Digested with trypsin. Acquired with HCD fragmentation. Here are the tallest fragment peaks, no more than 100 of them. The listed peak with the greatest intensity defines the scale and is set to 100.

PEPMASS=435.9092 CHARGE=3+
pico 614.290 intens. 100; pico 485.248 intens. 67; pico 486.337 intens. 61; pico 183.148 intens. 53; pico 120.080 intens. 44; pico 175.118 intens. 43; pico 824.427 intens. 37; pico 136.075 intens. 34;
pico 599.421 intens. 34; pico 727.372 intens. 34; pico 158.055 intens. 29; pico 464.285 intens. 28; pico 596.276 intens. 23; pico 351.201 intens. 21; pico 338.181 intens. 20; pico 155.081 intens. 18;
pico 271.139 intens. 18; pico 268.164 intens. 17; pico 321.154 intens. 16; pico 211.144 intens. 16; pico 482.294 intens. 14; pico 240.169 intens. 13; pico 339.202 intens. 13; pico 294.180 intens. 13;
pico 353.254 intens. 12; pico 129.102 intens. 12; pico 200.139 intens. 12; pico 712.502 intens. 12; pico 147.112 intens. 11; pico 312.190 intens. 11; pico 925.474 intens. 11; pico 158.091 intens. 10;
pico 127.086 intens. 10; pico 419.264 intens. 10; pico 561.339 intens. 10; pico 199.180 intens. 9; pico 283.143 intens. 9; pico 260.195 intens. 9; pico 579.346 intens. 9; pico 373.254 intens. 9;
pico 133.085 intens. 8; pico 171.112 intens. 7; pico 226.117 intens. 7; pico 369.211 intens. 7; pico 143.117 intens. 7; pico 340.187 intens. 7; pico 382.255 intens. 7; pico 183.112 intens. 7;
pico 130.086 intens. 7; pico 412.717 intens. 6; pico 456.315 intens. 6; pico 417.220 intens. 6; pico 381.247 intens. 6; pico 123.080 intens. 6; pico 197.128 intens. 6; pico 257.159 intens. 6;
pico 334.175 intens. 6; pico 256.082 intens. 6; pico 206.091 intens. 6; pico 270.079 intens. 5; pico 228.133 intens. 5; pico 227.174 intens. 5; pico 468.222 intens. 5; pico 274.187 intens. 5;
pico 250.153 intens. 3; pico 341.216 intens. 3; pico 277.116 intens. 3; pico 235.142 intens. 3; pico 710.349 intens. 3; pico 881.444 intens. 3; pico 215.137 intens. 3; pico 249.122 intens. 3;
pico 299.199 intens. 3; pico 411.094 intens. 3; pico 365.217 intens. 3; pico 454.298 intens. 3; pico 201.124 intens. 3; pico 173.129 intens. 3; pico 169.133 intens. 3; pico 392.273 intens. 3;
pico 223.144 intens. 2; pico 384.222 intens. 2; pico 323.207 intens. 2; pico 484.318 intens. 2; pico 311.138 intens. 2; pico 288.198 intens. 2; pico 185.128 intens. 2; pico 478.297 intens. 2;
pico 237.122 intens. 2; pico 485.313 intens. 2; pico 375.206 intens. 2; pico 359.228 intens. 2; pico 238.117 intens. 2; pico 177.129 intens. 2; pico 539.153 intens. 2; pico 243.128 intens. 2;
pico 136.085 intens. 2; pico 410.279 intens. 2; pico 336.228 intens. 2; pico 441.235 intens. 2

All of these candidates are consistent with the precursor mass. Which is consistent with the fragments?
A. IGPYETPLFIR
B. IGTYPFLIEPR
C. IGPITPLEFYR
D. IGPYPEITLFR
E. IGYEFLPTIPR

Option C: IGPITPLEFYR. Compare the matched b and y ions: 5 for A, 2 for B, 14 for C, 3 for D and 3 for E.

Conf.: high
Explained peaks:
m/z 120.080: immonium F
m/z 127.086: internal GP-CO
m/z 136.075: immonium Y
m/z 143.117: a2+
m/z 155.081: internal GP
m/z 158.091: y1-NH3+
m/z 171.112: b2+
m/z 175.118: y1+
m/z 183.148: internal PI-CO
m/z 197.128: internal IT-H2O
m/z 211.144: internal PI
m/z 215.137: internal IT
m/z 240.169: a3+
m/z 243.128: y3++
m/z 249.122: internal EF-CO
m/z 250.153: b3-H2O+
m/z 268.164: b3+
m/z 277.116: internal EF
m/z 283.143: internal FY-CO
m/z 294.180: internal PIT-H2O
m/z 311.138: internal FY
m/z 312.190: internal PIT
m/z 321.154: y2-NH3+
m/z 338.181: y2+
m/z 340.187: internal PLE
m/z 353.254: a4+
m/z 369.211: internal GPIT
m/z 381.247: b4+
m/z 412.717: y6++
m/z 441.235: internal TPLE
m/z 454.298: a5+
m/z 464.285: b5-H2O+
m/z 468.222: y3-NH3+
m/z 482.294: b5+
m/z 485.248: y3+
m/z 561.339: b6-H2O+
m/z 579.346: b6+
m/z 596.276: y4-H2O+
m/z 614.290: y4+
m/z 710.349: y5-NH3+
m/z 727.372: y5+
m/z 824.427: y6+
m/z 925.474: y7+